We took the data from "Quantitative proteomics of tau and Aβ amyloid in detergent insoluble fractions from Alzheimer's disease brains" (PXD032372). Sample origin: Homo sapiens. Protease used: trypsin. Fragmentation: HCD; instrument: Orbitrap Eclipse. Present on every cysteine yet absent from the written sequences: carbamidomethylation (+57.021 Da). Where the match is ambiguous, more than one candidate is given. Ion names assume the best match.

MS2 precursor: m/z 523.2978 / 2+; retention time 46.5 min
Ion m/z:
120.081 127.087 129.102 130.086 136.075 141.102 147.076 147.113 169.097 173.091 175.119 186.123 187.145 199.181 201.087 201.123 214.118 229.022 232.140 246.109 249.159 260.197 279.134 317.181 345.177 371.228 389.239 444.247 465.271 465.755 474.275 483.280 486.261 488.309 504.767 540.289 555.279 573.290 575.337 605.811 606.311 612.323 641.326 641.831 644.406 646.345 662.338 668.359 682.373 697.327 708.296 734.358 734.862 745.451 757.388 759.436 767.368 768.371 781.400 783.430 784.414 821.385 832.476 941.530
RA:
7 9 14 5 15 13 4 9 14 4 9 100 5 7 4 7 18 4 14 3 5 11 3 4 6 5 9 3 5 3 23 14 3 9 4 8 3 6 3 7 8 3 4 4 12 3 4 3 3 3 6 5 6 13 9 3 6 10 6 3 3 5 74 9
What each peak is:
- y1, 147.113
- y2, 260.197
- y3, 389.239
- y4, 488.309
- y7, 745.451
- y8, 832.476
- b2, 214.118
- y1-18, 129.102
- y1-17, 130.086
- y3-18, 371.228
- a2, 186.123
- internal-STG, 246.109
- internal-VSTG, 345.177
Potential peptides:
* NVSTGVVELK: high, 99%
Mods: none
Molecular formula: C45H80N12O16
Calculated mass: 1044.5815 Da
Matched intensity: 46%
Neutral mass: 1044.581 Da
Stretches of unproven order: N1-V2, T4-V6